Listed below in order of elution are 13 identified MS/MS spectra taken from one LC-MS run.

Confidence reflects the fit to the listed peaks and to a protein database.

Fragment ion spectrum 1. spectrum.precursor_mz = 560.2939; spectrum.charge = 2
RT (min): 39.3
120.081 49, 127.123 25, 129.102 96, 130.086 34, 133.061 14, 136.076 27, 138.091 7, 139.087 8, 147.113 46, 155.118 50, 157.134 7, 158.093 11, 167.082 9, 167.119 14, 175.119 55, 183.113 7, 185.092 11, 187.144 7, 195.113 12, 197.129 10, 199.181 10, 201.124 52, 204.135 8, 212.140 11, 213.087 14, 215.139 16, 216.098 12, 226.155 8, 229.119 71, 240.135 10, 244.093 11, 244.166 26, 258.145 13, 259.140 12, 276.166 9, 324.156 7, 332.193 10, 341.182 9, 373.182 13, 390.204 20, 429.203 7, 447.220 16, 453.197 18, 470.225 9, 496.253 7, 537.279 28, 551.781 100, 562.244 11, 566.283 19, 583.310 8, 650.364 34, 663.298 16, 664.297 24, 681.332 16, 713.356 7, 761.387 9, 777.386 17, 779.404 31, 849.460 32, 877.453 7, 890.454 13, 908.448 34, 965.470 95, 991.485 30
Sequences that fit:
#1 [Delta:H(2)C(2)]-KGEELFNTR	fairly high
Modifications: an acetaldehyde adduct on the N-terminus
Bonds covered: 7 of 8
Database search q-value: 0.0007
Species: Treponema denticola
Explained peaks:
- imm F, 120.08
- a1, 127.12
- b1, 155.12
- y1-NH3, 158.09
- y1, 175.12
- b2-NH3, 195.11
- b2, 212.14
- int(NT), 216.10
- y2-NH3, 259.14
- y2, 276.17
- b3-NH3, 324.16
- b3, 341.18
- y3-NH3, 373.18
- int(ELF), 390.20
- b4-NH3, 453.20
- b4, 470.23
- y4, 537.28
- prec-NH3++, 551.78
- b5-NH3, 566.28
- b5, 583.31
- y5, 650.36
- b6-NH3, 713.36
- y6, 779.40
- y7, 908.45
- y8, 965.47

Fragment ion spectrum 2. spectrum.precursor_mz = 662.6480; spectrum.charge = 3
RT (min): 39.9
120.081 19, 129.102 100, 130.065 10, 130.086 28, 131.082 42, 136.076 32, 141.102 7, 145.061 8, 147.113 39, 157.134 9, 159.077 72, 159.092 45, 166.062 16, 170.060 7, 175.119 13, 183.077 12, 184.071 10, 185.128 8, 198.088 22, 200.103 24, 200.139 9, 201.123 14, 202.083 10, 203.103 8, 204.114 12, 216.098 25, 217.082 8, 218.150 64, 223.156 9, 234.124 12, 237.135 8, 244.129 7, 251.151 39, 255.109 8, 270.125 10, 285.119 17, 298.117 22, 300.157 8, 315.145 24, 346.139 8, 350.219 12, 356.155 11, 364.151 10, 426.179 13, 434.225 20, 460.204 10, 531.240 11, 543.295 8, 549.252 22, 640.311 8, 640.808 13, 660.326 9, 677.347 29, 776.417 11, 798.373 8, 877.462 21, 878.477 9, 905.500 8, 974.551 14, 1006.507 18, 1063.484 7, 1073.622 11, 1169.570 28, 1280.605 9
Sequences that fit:
#1 TGGSAQWQYETVKDTDAK at M+1	high
Modifications: none
Bonds covered: 11 of 17
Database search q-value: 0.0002
Species: Treponema denticola
Explained peaks:
- y1-H2O, 129.10
- y1-NH3, 130.09
- a2, 131.08
- imm Y, 136.08
- int(GS), 145.06
- y1, 147.11
- b2, 159.08
- imm W, 159.09
- int(GGS-H2O), 184.07
- b3-H2O, 198.09
- int(AQ), 200.10
- y2-H2O, 200.14
- y2-NH3, 201.12
- int(GGS), 202.08
- b3, 216.10
- int(DT), 217.08
- y2, 218.15
- int(KD), 244.13
- b4-H2O, 285.12
- int(QW), 315.15
- b5-H2O, 356.16
- y4, 434.23
- int(KDTD), 460.20
- y5-H2O, 531.24
- y5, 549.25
- y11-H2O++, 640.31
- y11-NH3++, 640.81
- y6-NH3, 660.33
- y6, 677.35
- y7, 776.42
- y8, 877.46
- y9, 1006.51
- y10, 1169.57
- y11-NH3, 1280.61

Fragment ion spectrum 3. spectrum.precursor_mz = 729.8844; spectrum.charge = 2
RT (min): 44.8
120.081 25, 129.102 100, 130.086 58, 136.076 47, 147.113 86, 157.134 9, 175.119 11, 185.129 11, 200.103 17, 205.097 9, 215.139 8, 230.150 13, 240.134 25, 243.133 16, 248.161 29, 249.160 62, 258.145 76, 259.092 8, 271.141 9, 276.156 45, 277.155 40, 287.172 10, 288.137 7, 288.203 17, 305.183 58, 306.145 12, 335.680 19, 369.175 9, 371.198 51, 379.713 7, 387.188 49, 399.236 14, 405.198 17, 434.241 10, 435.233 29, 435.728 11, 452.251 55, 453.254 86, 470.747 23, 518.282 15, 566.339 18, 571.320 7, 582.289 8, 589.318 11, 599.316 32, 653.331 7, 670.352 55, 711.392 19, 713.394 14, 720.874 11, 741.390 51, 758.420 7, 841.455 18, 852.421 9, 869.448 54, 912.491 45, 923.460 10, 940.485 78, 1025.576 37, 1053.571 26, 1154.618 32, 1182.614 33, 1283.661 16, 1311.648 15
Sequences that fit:
#1 RLEAEAAQALEEK at M+1	high
Modifications: none
Bonds covered: 9 of 12
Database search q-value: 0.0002
Species: Treponema denticola
Explained peaks:
- y1-H2O, 129.10
- y1-NH3, 130.09
- y1, 147.11
- int(AL-CO), 157.13
- int(AL), 185.13
- int(AQ), 200.10
- int(LE-CO), 215.14
- int(LE), 243.13
- y2-H2O, 258.15
- int(EE), 259.09
- int(AAQ), 271.14
- y2, 276.16
- b6++, 335.68
- b7++, 371.20
- y3-H2O, 387.19
- b3, 399.24
- y3, 405.20
- b8++, 435.23
- b9++, 470.75
- y4, 518.28
- a5, 571.32
- b5-NH3, 582.29
- y5, 589.32
- b5, 599.32
- b6-NH3, 653.33
- b6, 670.35
- a7, 713.39
- prec-NH3++, 720.87
- b7, 741.39
- a8, 841.46
- b8-NH3, 852.42
- b8, 869.45
- a9, 912.49
- b9-NH3, 923.46
- b9, 940.49
- a10, 1025.58
- b10, 1053.57
- a11, 1154.62
- b11, 1182.61
- y12-H2O, 1283.66
- b12, 1311.65

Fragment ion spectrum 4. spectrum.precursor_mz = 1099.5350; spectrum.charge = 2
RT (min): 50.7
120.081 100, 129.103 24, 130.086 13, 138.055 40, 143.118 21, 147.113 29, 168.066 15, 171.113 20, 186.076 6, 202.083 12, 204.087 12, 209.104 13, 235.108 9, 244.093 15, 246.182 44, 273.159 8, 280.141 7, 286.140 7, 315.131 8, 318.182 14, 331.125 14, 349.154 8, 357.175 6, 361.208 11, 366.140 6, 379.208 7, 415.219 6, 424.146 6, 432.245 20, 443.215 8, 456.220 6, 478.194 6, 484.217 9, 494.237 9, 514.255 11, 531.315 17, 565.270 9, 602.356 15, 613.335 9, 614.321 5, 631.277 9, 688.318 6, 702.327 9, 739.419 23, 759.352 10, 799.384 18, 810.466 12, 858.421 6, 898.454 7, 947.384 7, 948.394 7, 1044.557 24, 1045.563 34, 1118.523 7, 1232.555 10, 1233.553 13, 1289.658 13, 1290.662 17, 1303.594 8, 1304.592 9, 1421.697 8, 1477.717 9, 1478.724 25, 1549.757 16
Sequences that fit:
#1 GLFSNEAGMGSTPHAHAVADVK at M+2	high
Modifications: none
Bonds covered: 12 of 21
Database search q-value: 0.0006
Species: Treponema denticola
Explained peaks:
- imm F, 120.08
- y1-H2O, 129.10
- y1-NH3, 130.09
- a2, 143.12
- y1, 147.11
- b2, 171.11
- int(SN), 202.08
- int(HA), 209.10
- int(FS), 235.11
- int(NE), 244.09
- y2, 246.18
- int(AHA), 280.14
- int(STP), 286.14
- int(NEA), 315.13
- b3, 318.18
- int(SNE), 331.13
- int(FSN), 349.15
- int(AVAD), 357.18
- y3, 361.21
- int(AHAV), 379.21
- y4-NH3, 415.22
- y4, 432.25
- int(PHAH), 443.22
- int(FSNE), 478.19
- int(PHAHA), 514.26
- y5, 531.32
- y6, 602.36
- b6-NH3, 631.28
- y7, 739.42
- b10-NH3, 947.38
- b10-NH3 M+1, 948.39
- y10, 1044.56
- y10 M+1, 1045.56
- y13, 1289.66
- y13 M+1, 1290.66
- y15, 1477.72
- y15 M+1, 1478.72

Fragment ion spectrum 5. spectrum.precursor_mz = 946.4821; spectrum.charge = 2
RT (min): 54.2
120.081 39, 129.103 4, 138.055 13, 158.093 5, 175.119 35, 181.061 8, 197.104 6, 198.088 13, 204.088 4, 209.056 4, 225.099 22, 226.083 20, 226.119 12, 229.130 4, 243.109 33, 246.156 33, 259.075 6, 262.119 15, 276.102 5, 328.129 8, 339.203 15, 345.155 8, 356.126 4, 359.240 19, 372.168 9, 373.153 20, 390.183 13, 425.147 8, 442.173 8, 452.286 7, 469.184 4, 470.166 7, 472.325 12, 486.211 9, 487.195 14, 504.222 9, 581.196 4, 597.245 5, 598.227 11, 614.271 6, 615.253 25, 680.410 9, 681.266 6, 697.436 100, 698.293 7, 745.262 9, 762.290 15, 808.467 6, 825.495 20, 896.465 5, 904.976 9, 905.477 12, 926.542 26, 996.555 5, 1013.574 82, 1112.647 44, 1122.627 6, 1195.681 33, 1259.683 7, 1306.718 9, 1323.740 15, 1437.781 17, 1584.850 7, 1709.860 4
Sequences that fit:
#1 QNFNQM[Oxidation]VSTQPQLIAR at M+1	high
Modifications: oxidation on M6
Bonds covered: 12 of 15
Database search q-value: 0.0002
Species: Treponema denticola
Explained peaks:
- imm F, 120.08
- y1-NH3, 158.09
- y1, 175.12
- b2-H2O, 225.10
- b2-NH3, 226.08
- int(QP), 226.12
- y2-NH3, 229.13
- b2, 243.11
- y2, 246.16
- int(NF), 262.12
- int(QM[Oxidation]), 276.10
- int(PQL), 339.20
- y3, 359.24
- b3-H2O, 372.17
- b3-NH3, 373.15
- int(PQLI), 452.29
- y4, 472.33
- b4-H2O, 486.21
- b4-NH3, 487.20
- b4, 504.22
- b5-H2O, 614.27
- b5-NH3, 615.25
- y6-NH3, 680.41
- y6, 697.44
- b6-NH3, 762.29
- y7-NH3, 808.47
- y7, 825.50
- y8, 926.54
- y9-NH3, 996.56
- y9, 1013.57
- y10, 1112.65
- y11-CH4SO, 1195.68
- y11, 1259.68
- y12-CH4SO, 1323.74
- y13-CH4SO, 1437.78
- y14-CH4SO, 1584.85

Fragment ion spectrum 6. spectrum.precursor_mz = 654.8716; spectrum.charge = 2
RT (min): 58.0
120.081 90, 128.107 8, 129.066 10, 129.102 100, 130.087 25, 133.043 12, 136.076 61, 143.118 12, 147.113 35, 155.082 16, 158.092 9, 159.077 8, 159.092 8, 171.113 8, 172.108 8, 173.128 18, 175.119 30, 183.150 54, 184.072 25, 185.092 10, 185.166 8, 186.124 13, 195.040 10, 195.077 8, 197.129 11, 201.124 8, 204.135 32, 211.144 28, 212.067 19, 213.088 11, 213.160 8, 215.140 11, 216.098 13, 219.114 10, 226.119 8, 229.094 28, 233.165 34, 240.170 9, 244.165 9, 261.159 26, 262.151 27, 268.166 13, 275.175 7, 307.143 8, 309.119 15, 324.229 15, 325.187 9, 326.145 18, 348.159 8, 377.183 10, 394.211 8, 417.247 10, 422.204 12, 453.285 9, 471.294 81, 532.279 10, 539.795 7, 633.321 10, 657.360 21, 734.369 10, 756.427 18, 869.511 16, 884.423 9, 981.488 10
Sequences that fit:
#1 NNPILVGEPGIGK at M+1	high
Modifications: none
Bonds covered: 8 of 12
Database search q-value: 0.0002
Species: Treponema denticola
Explained peaks:
- y1-H2O, 129.10
- y1-NH3, 130.09
- y1, 147.11
- y2-H2O, 186.12
- y2, 204.14
- b2-NH3, 212.07
- b2, 229.09
- int(PGI), 268.17
- b3-NH3, 309.12
- int(PIL), 324.23
- int(NPI), 325.19
- b3, 326.15
- b4-NH3, 422.20
- y5, 471.29
- y7, 657.36
- y8, 756.43
- y9, 869.51

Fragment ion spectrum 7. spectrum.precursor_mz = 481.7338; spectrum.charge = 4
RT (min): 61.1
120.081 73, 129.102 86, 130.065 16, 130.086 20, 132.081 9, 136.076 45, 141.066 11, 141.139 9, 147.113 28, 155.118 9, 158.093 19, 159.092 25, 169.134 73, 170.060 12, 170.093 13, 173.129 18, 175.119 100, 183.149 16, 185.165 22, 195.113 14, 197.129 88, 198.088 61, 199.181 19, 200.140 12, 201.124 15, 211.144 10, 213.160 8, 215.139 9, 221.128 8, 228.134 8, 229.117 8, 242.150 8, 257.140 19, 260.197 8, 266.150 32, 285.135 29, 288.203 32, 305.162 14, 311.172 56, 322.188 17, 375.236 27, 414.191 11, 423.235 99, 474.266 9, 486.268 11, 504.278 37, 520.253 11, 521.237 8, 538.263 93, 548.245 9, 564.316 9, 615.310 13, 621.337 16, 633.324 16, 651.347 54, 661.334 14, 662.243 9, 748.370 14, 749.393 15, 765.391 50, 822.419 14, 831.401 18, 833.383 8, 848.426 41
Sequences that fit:
#1 HFFDDC[Carbamidomethyl]KVQLEESIR at M+1	fairly high
Modifications: carbamidomethylation on C6
Bonds covered: 6 of 14
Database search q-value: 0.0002
Species: Treponema denticola
Explained peaks:
- imm F, 120.08
- y1-NH3, 158.09
- y1, 175.12
- a2, 257.14
- b2, 285.14
- y2, 288.20
- y3, 375.24
- b3-H2O, 414.19
- y4-H2O, 486.27
- y4, 504.28
- y5-H2O, 615.31
- y5, 633.32

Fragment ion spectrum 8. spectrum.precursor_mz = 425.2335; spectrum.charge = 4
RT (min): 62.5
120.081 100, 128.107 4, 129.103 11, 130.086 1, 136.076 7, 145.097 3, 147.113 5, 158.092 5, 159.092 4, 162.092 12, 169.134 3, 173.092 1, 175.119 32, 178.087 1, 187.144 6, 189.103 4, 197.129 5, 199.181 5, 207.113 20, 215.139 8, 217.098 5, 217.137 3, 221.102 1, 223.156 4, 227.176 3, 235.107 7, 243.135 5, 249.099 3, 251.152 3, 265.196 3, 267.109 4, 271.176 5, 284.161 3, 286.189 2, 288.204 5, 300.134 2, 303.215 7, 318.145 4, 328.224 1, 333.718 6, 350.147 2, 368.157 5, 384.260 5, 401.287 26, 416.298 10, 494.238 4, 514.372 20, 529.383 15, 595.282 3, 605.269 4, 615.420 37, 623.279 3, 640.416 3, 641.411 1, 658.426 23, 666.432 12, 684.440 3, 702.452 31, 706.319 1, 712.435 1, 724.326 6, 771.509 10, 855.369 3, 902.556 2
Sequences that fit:
#1 ATEHINEMIELIKR at M+1	high
Modifications: none
Bonds covered: 8 of 13
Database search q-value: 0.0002
Species: Treponema denticola
Explained peaks:
- a2, 145.10
- y1-NH3, 158.09
- b2, 173.09
- y1, 175.12
- y4++, 265.20
- y2-NH3, 286.19
- y2, 303.22
- int(TEH-H2O), 350.15
- int(TEH), 368.16
- y3, 416.30
- int(EHIN), 494.24
- y4, 529.38
- y5-H2O, 640.42
- y5, 658.43
- y6, 771.51
- y7, 902.56

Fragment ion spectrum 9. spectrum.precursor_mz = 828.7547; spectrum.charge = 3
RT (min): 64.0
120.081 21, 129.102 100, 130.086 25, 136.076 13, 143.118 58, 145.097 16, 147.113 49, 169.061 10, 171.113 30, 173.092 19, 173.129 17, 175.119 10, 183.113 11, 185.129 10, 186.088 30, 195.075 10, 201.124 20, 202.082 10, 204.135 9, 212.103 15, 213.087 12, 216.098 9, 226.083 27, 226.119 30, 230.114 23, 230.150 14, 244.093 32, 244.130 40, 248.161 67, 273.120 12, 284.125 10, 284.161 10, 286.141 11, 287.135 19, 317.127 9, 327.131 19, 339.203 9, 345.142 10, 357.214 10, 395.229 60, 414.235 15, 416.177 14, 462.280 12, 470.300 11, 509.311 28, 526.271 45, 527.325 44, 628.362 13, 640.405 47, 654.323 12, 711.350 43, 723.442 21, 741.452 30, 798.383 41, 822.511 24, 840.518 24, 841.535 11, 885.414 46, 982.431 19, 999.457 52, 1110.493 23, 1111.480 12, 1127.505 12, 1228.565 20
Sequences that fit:
#1 AVDKLLTVTANETQNSSGQMFTK at M+1	high
Modifications: none
Bonds covered: 17 of 22
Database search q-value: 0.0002
Species: Treponema denticola
Explained peaks:
- imm F, 120.08
- y1-H2O, 129.10
- y1-NH3, 130.09
- a2, 143.12
- int(TA-CO), 145.10
- y1, 147.11
- b2, 171.11
- int(TA), 173.09
- int(TV-CO), 173.13
- int(TV-H2O), 183.11
- int(AN), 186.09
- int(TV), 201.12
- int(NS), 202.08
- int(TQ-H2O), 212.10
- int(NE-CO), 216.10
- int(NE-H2O), 226.08
- int(TQ), 230.11
- y2-H2O, 230.15
- int(NE), 244.09
- int(DK), 244.13
- y2, 248.16
- int(SGQ), 273.12
- b3, 286.14
- int(TAN), 287.14
- int(GQM), 317.13
- int(NET-H2O), 327.13
- int(NET), 345.14
- int(DKL), 357.21
- y3, 395.23
- b4, 414.24
- int(TANE), 416.18
- b9-H2O++, 462.28
- int(DKLL), 470.30
- b5-H2O, 509.31
- y4, 526.27
- b5, 527.33
- b6, 640.41
- y5, 654.32
- y6, 711.35
- b7-H2O, 723.44
- b7, 741.45
- y7, 798.38
- b8-H2O, 822.51
- b8, 840.52
- y8, 885.41
- y9-NH3, 982.43
- y9, 999.46
- y10-NH3, 1110.49
- y11, 1228.57

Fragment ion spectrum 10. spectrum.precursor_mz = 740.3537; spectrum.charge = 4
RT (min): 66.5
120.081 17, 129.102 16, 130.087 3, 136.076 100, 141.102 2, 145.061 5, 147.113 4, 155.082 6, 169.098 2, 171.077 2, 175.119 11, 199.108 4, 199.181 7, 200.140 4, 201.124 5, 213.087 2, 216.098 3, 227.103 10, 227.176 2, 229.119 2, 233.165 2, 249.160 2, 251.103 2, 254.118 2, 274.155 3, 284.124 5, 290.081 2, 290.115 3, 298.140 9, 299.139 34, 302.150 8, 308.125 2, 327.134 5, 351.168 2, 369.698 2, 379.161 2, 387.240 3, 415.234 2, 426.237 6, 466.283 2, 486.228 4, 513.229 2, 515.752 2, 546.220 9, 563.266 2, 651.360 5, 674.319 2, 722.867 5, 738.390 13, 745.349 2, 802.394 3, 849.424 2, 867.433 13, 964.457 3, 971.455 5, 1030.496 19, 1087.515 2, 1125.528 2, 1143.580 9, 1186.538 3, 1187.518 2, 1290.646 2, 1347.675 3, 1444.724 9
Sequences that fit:
#1 YYSGAPEAKPADFDPGFLYESGQYKR at M+2	fairly high
Modifications: none
Bonds covered: 11 of 25
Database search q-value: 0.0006
Species: Treponema denticola
Explained peaks:
- imm F, 120.08
- imm Y, 136.08
- int(AP-CO), 141.10
- int(SG), 145.06
- int(PG), 155.08
- int(AP), 169.10
- y1, 175.12
- int(PE-CO), 199.11
- int(AK), 200.14
- int(DP), 213.09
- int(SGA), 216.10
- int(PE), 227.10
- int(YS), 251.10
- int(PAD), 284.12
- int(YSG-H2O), 290.12
- int(APE), 298.14
- a2, 299.14
- int(PGF), 302.15
- int(YSG), 308.13
- b2, 327.13
- y6++, 369.70
- int(YSGA), 379.16
- int(PGFL), 415.23
- int(PEAK), 426.24
- y3, 466.28
- y8++, 515.75
- int(PADFD), 546.22
- y5, 651.36
- y12++, 722.87
- y6, 738.39
- y7-H2O, 849.42
- y7, 867.43
- y8, 1030.50
- y9, 1143.58
- y10, 1290.65
- y11, 1347.68
- y12, 1444.72

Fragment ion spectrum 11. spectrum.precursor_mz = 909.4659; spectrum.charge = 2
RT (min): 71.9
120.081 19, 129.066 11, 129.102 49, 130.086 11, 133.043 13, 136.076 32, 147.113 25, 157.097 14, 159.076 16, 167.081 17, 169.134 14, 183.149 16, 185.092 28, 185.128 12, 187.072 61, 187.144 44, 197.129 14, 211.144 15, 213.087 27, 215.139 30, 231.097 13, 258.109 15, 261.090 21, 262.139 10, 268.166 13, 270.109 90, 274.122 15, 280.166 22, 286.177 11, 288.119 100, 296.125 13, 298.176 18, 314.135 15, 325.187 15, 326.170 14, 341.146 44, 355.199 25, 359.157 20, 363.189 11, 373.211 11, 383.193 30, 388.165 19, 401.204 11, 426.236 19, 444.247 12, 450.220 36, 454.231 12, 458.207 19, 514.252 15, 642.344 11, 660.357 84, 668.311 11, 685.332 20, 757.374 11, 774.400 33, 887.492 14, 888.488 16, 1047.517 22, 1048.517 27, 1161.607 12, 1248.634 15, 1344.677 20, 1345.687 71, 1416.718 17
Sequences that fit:
#1 GETIAPSIC[Carbamidomethyl]INPISTDK at M+2	high
Modifications: carbamidomethylation on C9
Bonds covered: 12 of 16
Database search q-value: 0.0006
Species: Treponema denticola
Explained peaks:
- y1-H2O, 129.10
- y1-NH3, 130.09
- imm C(cam), 133.04
- y1, 147.11
- int(PS-CO), 157.10
- a2, 159.08
- int(PS-H2O), 167.08
- int(PI-CO), 183.15
- int(PS), 185.09
- int(IA), 185.13
- b2, 187.07
- int(TI-CO), 187.14
- int(TI-H2O), 197.13
- int(PI), 211.14
- int(ET-H2O), 213.09
- int(TI), 215.14
- int(ET), 231.10
- y2, 262.14
- int(TIA-H2O), 268.17
- b3-H2O, 270.11
- int(IC[Carbamidomethyl]), 274.12
- int(PSI-H2O), 280.17
- int(TIA), 286.18
- b3, 288.12
- int(PSI), 298.18
- int(INP), 325.19
- y3, 363.19
- a4, 373.21
- b4-H2O, 383.19
- int(C[Carbamidomethyl]IN), 388.17
- b4, 401.20
- y8++, 444.25
- y4, 450.22
- b5-H2O, 454.23
- int(PSIC[Carbamidomethyl]), 458.21
- int(PISTD), 514.25
- y6-H2O, 642.34
- y6, 660.36
- int(PSIC[Carbamidomethyl]IN), 685.33
- y7-NH3, 757.37
- y7, 774.40
- y8, 887.49
- y8 M+1, 888.49
- y9, 1047.52
- y9 M+1, 1048.52
- y12, 1344.68
- y12 M+1, 1345.69

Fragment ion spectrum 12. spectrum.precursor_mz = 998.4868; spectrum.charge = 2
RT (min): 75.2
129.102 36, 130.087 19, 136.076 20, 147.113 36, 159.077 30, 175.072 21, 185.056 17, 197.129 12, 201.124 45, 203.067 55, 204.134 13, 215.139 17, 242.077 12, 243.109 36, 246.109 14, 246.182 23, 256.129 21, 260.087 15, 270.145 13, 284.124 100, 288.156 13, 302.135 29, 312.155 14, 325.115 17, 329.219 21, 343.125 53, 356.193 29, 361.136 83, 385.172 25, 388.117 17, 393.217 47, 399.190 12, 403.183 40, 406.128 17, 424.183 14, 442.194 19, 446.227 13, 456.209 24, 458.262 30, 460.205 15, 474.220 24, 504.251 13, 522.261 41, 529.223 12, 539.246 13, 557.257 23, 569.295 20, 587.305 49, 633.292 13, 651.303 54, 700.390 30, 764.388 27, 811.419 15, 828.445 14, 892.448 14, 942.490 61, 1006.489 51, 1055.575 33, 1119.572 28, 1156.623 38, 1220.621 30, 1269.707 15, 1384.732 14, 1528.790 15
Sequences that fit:
#1 DSVTGSDLTINQIEEM[Oxidation]VK at M+1	high
Modifications: oxidation on M16
Bonds covered: 14 of 17
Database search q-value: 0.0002
Species: Treponema denticola
Explained peaks:
- y1-H2O, 129.10
- y1-NH3, 130.09
- y1, 147.11
- int(TG), 159.08
- a2, 175.07
- b2-H2O, 185.06
- int(LT-H2O), 197.13
- int(VT), 201.12
- b2, 203.07
- int(LT), 215.14
- int(GSD-H2O), 242.08
- int(NQ), 243.11
- int(TGS), 246.11
- y2, 246.18
- int(GSD), 260.09
- int(SVT-H2O), 270.15
- b3-H2O, 284.12
- int(SVT), 288.16
- b3, 302.14
- y3-CH4SO, 329.22
- int(INQ), 356.19
- int(TGSD), 361.14
- b4-H2O, 385.17
- int(EEM[Oxidation]-H2O), 388.12
- y3, 393.22
- b4, 403.18
- int(EEM[Oxidation]), 406.13
- b5-H2O, 442.19
- y4-CH4SO, 458.26
- b5, 460.21
- y4-H2O, 504.25
- y4, 522.26
- b6-H2O, 529.22
- y5-CH4SO, 587.31
- y5-H2O, 633.29
- y5, 651.30
- y6-CH4SO, 700.39
- y6, 764.39
- y7-CH4SO, 828.45
- y7, 892.45
- y8-CH4SO, 942.49
- y8, 1006.49
- y9-CH4SO, 1055.58
- y9, 1119.57
- y10-CH4SO, 1156.62
- y10, 1220.62
- y11-CH4SO, 1269.71
- y12-CH4SO, 1384.73
- y14-CH4SO, 1528.79

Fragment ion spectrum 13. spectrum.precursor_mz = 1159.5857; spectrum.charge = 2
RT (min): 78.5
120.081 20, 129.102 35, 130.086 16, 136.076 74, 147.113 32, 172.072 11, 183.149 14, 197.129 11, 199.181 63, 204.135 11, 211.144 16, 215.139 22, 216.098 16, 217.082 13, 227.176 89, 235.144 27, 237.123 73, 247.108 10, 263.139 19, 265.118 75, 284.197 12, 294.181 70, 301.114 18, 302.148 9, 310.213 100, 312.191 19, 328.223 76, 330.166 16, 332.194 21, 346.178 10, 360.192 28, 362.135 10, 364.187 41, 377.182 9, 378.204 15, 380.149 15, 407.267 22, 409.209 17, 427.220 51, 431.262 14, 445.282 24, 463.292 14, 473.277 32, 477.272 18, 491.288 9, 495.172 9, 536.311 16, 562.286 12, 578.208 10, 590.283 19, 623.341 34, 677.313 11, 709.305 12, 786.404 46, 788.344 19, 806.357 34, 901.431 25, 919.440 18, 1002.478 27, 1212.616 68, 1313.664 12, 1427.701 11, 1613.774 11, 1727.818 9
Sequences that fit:
#1 LLTYVNGENTPLTDYSEIFK at M+1	high
Modifications: none
Bonds covered: 16 of 19
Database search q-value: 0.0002
Species: Treponema denticola
Explained peaks:
- imm F, 120.08
- y1-H2O, 129.10
- y1-NH3, 130.09
- imm Y, 136.08
- y1, 147.11
- int(NG), 172.07
- int(PL-CO), 183.15
- int(LT-H2O), 197.13
- a2, 199.18
- int(PL), 211.14
- int(LT), 215.14
- int(NT), 216.10
- int(TD), 217.08
- b2, 227.18
- int(YV-CO), 235.14
- int(TY-CO), 237.12
- int(TY-H2O), 247.11
- int(YV), 263.14
- int(TY), 265.12
- y2, 294.18
- int(NGE), 301.11
- b3-H2O, 310.21
- int(TPL), 312.19
- b3, 328.22
- int(LTD), 330.17
- int(TYV-H2O), 346.18
- int(LTY-H2O), 360.19
- int(TDY-H2O), 362.14
- int(TYV), 364.19
- int(YVN), 377.18
- int(LTY), 378.20
- int(TDY), 380.15
- y3, 407.27
- int(PLTD), 427.22
- a4, 463.29
- b4-H2O, 473.28
- int(LTYV), 477.27
- b4, 491.29
- int(DYSE), 495.17
- y4, 536.31
- int(PLTDY), 590.28
- y5, 623.34
- int(PLTDYS), 677.31
- y6, 786.40
- y7, 901.43
- y8, 1002.48
- y10, 1212.62
- y11, 1313.66
- y12, 1427.70
- y14, 1613.77
- y15, 1727.82

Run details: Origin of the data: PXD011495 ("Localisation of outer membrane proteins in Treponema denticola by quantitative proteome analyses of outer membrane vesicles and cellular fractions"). Organism: Treponema denticola ATCC 35405. Conditions of this sample: strain: ATCC 35405. Proteolytic enzyme: trypsin. Fragmentation: HCD; instrument: Q Exactive.